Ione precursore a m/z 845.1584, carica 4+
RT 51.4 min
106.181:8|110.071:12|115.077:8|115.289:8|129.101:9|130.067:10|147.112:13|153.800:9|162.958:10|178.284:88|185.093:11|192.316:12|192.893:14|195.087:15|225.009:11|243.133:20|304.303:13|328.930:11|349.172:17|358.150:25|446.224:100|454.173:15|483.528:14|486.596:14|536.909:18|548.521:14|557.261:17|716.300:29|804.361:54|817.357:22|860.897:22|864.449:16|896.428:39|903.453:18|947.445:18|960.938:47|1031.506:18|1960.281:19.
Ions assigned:
  147.112 y1 +K
  349.172 y3 +SD
  446.224 y4 +P
  903.453 b8
  1031.506 b9 +Q
  804.361 b14++
  860.897 b15++ +L
  896.428 b16++ +A
  960.938 b17++ +E
  129.101 y1-H2O
  557.261 y5-NH3
  185.093 int PS
  195.087 int HG
  243.133 int EL
  110.071 Imm-H
Assignment: PLHTLM[+15.9949]HGQGVC[+57.0215]MELAEIEAIQESLQPSDK 0.50; PLHTLMHGQGVC[+57.0215]M[+15.9949]ELAEIEAIQESLQPSDK 0.35
The site of the modification is ambiguous.
Protein match: Insulin-like growth factor-binding protein 4 (IGFBP4, P22692)
Protein's organism: Homo sapiens
Observed mass: 3376.604 Da

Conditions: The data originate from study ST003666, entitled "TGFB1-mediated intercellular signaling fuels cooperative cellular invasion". The sample comes from Homo sapiens. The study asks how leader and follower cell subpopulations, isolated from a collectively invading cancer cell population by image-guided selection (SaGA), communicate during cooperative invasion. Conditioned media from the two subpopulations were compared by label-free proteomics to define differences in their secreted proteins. Recorded for this sample: material: conditioned medium; strain: leader subpopulation. The protease here was trypsin. MS instrument: Thermo Orbitrap Fusion Lumos Tribrid | fragmentation: HCD.